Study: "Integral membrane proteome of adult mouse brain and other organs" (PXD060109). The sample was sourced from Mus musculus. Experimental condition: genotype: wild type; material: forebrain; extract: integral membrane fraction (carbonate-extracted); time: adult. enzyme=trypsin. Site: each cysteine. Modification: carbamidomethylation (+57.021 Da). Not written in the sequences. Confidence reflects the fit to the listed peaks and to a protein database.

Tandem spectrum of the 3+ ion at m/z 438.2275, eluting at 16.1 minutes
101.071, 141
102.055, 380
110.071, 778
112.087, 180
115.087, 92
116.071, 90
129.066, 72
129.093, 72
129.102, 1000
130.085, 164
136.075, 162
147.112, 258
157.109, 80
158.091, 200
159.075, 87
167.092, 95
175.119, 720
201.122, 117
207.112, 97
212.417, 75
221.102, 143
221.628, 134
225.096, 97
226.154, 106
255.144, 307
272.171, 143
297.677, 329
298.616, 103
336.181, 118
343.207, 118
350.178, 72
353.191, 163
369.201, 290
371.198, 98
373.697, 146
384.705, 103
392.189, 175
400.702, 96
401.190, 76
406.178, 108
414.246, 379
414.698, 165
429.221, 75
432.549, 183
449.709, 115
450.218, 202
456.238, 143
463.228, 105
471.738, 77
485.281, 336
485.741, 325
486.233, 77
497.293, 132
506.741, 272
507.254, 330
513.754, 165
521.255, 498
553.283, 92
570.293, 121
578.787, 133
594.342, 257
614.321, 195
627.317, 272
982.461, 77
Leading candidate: RREQEEAAAPR (prob. 0.99)
Mods: none
Formula: C52H89N21O19
Error: -2.8 ppm
Explained intensity: 40%
Bonds covered: 9 of 10
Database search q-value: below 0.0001
Observed mass: 1311.661 Da
Marked peaks:
| m/z | ion |
|---|---|
| 101.071 | Q immonium |
| 102.055 | E immonium |
| 112.087 | R-NH3 immonium |
| 157.109 | b2++ |
| 158.091 | y1-NH3 |
| 175.119 | y1 |
| 221.628 | b3++ |
| 255.144 | y2-NH3 |
| 272.171 | y2 |
| 343.207 | y3 |
| 350.178 | b5++ |
| 414.246 | y4 |
| 414.698 | b6++ |
| 432.549 | parent-NH3+++ |
| 450.218 | b7++ |
| 485.281 | y5 |
| 485.741 | b8++ |
| 521.255 | b9++ |
| 553.283 | b4-NH3 |
| 578.787 | y10++ |
| 614.321 | y6 |
| 982.461 | y9-H2O |